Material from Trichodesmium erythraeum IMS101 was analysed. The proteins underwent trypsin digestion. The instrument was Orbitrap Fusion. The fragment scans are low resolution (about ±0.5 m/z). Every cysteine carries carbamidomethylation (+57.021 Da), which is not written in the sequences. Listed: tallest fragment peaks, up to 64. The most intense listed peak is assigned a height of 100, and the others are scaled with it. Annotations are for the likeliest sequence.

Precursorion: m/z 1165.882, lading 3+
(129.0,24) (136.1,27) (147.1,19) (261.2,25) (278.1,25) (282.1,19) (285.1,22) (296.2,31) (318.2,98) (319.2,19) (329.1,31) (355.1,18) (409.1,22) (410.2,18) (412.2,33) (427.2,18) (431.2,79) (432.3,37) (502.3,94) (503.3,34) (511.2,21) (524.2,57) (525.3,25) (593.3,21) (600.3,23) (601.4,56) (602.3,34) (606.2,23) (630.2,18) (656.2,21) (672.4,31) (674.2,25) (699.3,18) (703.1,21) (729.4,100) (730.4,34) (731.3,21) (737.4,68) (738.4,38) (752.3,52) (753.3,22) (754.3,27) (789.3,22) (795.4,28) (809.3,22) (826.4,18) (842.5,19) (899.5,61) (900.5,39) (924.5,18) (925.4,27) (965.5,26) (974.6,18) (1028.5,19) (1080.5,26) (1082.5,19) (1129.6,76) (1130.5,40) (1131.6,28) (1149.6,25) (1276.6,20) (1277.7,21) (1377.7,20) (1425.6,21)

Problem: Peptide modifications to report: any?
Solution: No modifications to list.

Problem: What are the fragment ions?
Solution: 147.1 y1 +K, 261.2 y2 +N, 318.2 y3 +G, 431.2 y4 +I, 502.3 y5 +A, 601.4 y6 +V, 672.4 y7 +A, 729.4 y8 +G, 842.5 y9 +L, 899.5 y10 +G, 1028.5 y11 +E, 1129.6 y12 +T, 1276.6 y13 +F, 1377.7 y14 +T, 329.1 b3 +VND, 737.4 b7, 965.5 b9 +DL, 1080.5 b10 +D, 129.0 y1-H2O, 409.1 b4-NH3, 606.2 b6-H2O, 136.1 imm Y, 503.3 y5 13C, 730.4 y8 13C, 738.4 b7 13C, 900.5 y10 13C, 1130.5 y12 13C

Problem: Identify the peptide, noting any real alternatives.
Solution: VNDPPTLDLDGDNTGNDYTTTFTEGLGAVAIGNK [high, 99%]

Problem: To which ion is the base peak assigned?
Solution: The peak at m/z 729.4 comes from y8, that is, the last 8 residues (GAVAIGNK), charge 1+.

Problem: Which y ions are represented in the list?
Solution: y1, y2, y3, y4, y5, y6, y7, y8, y9, y10, y11, y12, y13 and y14.

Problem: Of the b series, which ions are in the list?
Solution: b3, b7, b9 and b10.